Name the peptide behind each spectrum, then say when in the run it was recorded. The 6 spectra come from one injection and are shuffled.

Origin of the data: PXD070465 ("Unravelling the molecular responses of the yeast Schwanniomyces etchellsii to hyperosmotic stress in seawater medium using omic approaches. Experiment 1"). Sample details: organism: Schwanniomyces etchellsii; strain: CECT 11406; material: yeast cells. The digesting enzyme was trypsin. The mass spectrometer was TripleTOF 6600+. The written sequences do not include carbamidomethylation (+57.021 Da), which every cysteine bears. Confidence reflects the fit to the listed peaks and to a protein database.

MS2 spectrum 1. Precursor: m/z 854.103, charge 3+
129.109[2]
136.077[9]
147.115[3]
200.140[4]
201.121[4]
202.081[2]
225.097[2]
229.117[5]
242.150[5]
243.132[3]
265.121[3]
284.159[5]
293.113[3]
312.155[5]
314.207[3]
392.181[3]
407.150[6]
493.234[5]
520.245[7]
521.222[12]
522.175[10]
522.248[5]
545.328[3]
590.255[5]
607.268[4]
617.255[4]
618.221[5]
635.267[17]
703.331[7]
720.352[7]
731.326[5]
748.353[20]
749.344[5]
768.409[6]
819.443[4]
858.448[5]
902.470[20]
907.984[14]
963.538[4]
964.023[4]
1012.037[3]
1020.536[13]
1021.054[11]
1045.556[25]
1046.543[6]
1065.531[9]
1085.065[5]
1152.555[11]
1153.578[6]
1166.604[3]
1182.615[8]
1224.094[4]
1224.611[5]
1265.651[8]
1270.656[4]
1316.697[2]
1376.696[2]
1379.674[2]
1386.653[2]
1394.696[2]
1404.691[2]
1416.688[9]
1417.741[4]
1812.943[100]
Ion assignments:
  147.115 y_1 +K
  819.443 y_9
  1045.556 y_11 +PE
  1182.615 y_12 +H
  1416.688 y_14 +FS
  858.448 y_17++ +SVI
  1812.943 y_18 +P
  963.538 y_19++ +I
  1020.536 y_20++ +N
  1085.065 y_21++ +E
  1166.604 y_22++ +Y
  1224.094 y_23++ +D
  229.117 b_2 +LD
  392.181 b_3 +Y
  521.222 b_4 +E
  635.267 b_5 +N
  748.353 b_6 +I
  1012.037 y_20-NH3++
  617.255 b_5-H2O
  731.326 b_6-NH3
  201.121 a_2
  607.268 a_5
  720.352 a_6
  225.097 internal SH
  284.159 internal PSV
  293.113 internal YE
  136.077 imm Y
Proposed sequence: LDYENIPSVIFSHPEAGSIGLSSK
Certainty: 0.99
Retention time: 31.7 min

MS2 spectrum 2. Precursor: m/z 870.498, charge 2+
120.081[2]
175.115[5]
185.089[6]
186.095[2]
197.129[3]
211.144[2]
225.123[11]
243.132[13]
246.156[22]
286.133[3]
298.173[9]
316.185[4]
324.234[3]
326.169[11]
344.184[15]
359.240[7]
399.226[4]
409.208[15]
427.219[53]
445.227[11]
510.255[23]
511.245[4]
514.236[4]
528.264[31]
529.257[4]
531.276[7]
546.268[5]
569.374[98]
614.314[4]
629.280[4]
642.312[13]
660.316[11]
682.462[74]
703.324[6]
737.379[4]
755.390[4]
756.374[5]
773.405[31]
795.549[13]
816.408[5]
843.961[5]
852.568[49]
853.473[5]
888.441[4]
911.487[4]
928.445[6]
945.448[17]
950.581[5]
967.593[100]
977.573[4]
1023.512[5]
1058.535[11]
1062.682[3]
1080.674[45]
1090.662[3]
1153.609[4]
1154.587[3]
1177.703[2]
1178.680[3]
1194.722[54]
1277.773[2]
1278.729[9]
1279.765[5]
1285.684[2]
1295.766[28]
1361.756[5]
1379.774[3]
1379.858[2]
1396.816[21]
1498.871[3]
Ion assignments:
  175.115 y_1 +R
  246.156 y_2 +A
  359.240 y_3 +I
  569.374 y_5 +PL
  682.462 y_6 +L
  795.549 y_7 +I
  852.568 y_8 +G
  967.593 y_9 +D
  1080.674 y_10 +L
  1194.722 y_11 +N
  1295.766 y_12 +T
  1396.816 y_13 +T
  243.132 b_2 +[Acetyl]-SL
  344.184 b_3 +T
  445.227 b_4 +T
  546.268 b_5 +T
  660.316 b_6 +N
  773.405 b_7 +L
  888.441 b_8 +D
  945.448 b_9 +G
  1058.535 b_10 +I
  950.581 y_9-NH3
  1062.682 y_10-H2O
  1177.703 y_11-NH3
  1277.773 y_12-H2O
  1278.729 y_12-NH3
  1379.774 y_13-NH3
  225.123 b_2-H2O
  326.169 b_3-H2O
  427.219 b_4-H2O
  528.264 b_5-H2O
  642.312 b_6-H2O
  755.390 b_7-H2O
  756.374 b_7-NH3
  1153.609 b_11-H2O
  1154.587 b_11-NH3
  316.185 a_3
  211.144 internal LP
  399.226 internal LDGI
Proposed sequence: [Acetyl]-SLTTTNLDGILPLIAR
Certainty: 0.99
Retention time: 43.0 min

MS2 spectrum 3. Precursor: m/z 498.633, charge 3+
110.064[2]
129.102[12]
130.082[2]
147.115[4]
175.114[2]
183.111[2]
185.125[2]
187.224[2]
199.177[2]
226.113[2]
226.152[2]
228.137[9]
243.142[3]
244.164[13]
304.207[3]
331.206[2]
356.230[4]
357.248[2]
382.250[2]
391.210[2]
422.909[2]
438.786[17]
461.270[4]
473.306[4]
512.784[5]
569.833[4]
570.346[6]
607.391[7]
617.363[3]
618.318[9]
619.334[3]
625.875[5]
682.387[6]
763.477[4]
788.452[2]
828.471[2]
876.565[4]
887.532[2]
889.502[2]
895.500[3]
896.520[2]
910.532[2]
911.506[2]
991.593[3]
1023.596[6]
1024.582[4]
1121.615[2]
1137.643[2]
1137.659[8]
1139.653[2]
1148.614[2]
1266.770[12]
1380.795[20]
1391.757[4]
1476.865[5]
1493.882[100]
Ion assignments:
  147.115 y_1 +K
  244.164 y_2 +P
  357.248 y_3 +L
  607.391 y_5 +HL
  763.477 y_7 +GV
  382.250 y_7++
  876.565 y_8 +L
  438.786 y_8++
  991.593 y_9 +D
  569.833 y_10++ +F
  1266.770 y_11 +K
  1380.795 y_12 +N
  228.137 b_2 +IN
  356.230 b_3 +K
  618.318 b_5 +FD
  512.784 b_9++
  1137.643 b_10 +L
  625.875 b_11++ +L
  129.102 y_1-H2O
  1121.615 y_10-NH3
  682.387 y_12-NH3++
  617.363 b_11-NH3++
  1493.882 prec
Proposed sequence: INKFDLGVHLLPK
Certainty: 0.99
Retention time: 21.9 min

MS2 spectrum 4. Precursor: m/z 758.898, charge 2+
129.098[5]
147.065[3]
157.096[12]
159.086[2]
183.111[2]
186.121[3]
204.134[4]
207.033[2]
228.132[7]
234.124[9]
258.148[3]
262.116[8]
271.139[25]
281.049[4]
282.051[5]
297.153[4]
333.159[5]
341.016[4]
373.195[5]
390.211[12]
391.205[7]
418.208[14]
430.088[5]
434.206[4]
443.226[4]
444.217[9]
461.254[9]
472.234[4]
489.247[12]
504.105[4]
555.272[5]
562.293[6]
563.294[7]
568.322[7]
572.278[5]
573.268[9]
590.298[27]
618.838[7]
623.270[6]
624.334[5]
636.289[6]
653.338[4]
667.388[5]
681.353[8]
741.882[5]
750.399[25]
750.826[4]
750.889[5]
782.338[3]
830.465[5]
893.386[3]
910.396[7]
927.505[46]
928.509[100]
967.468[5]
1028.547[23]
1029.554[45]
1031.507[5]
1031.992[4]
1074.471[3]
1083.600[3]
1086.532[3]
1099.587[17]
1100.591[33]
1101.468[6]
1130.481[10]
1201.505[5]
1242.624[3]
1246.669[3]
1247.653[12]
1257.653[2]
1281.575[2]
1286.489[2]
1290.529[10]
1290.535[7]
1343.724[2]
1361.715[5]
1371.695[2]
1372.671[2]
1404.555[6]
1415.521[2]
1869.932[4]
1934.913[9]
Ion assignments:
  568.322 y_5
  667.388 y_6 +V
  830.465 y_7 +Y
  927.505 y_8 +P
  1028.547 y_9 +T
  1099.587 y_10 +A
  1246.669 y_11 +F
  157.096 b_2 +GV
  271.139 b_3 +N
  418.208 b_4 +F
  489.247 b_5 +A
  590.298 b_6 +T
  572.278 b_11++
  1242.624 b_12 +V
  258.148 y_2-NH3
  573.268 b_6-NH3
  390.211 a_4
  461.254 a_5
  750.399 prec-NH3++
  434.206 internal NFAT
  653.338 internal PYVGHV
Proposed sequence: GVNFATPYVGHVQK
Certainty: 0.99
Retention time: 17.6 min

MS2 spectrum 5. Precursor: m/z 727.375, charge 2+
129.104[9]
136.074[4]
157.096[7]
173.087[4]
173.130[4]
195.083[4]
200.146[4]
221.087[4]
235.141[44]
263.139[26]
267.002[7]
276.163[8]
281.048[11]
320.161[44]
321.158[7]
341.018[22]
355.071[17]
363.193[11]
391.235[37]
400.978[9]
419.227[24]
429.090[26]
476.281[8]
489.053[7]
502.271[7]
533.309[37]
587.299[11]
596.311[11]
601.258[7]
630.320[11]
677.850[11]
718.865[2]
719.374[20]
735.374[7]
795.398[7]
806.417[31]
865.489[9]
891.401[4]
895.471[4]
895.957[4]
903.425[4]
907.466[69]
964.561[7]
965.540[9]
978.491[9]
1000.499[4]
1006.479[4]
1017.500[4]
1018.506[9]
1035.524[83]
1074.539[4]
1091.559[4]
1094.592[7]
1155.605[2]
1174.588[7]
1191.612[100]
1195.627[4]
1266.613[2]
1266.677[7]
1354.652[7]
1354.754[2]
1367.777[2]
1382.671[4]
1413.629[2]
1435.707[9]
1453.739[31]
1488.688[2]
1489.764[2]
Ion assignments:
  276.163 y_2 +TR
  363.193 y_3 +S
  476.281 y_4 +L
  533.309 y_5 +G
  719.374 y_6 +W
  806.417 y_7 +S
  907.466 y_8 +T
  1035.524 y_9 +Q
  1191.612 y_11 +GV
  596.311 y_11++
  1354.652 y_12 +Y
  677.850 y_12++
  263.139 b_2 +VY
  320.161 b_3 +G
  419.227 b_4 +V
  735.374 b_7 +QTS
  1091.559 b_10 +WGL
  1017.500 y_9-H2O
  1018.506 y_9-NH3
  1174.588 y_11-NH3
  587.299 y_11-H2O++
  630.320 b_6-H2O
  903.425 b_8-H2O
  1074.539 b_10-NH3
  235.141 a_2
  391.235 a_4
  718.865 prec-NH3++
  1453.739 prec
  129.104 internal GV-CO
  157.096 internal GV
  136.074 imm Y
Proposed sequence: VYGVQTSWGLSTR
Certainty: 0.99
Retention time: 22.5 min

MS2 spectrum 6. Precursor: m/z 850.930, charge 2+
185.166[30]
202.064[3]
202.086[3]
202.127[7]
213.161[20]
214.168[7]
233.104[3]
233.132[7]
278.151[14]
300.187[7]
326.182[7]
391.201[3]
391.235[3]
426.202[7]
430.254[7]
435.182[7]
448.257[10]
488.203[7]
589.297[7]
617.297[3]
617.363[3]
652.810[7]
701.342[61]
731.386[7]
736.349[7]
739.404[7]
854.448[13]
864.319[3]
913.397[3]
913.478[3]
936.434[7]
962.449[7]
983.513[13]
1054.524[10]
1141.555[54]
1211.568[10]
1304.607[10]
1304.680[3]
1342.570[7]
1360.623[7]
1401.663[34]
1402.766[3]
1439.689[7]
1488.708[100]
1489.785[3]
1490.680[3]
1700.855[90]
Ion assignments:
  278.151 y_2 +MK
  391.235 y_3 +L
  448.257 y_4 +G
  739.404 y_6 +YK
  854.448 y_7 +D
  1054.524 y_9 +AE
  1141.555 y_10 +S
  1304.607 y_11 +Y
  652.810 y_11++
  1401.663 y_12 +P
  701.342 y_12++
  1488.708 y_13 +S
  213.161 b_2 +VI
  300.187 b_3 +S
  962.449 b_9
  736.349 y_13-NH3++
  185.166 a_2
  1700.855 prec
  435.182 internal SPYS
Proposed sequence: VISPYSAEDYKGLMK
Certainty: 0.99
Retention time: 20.3 min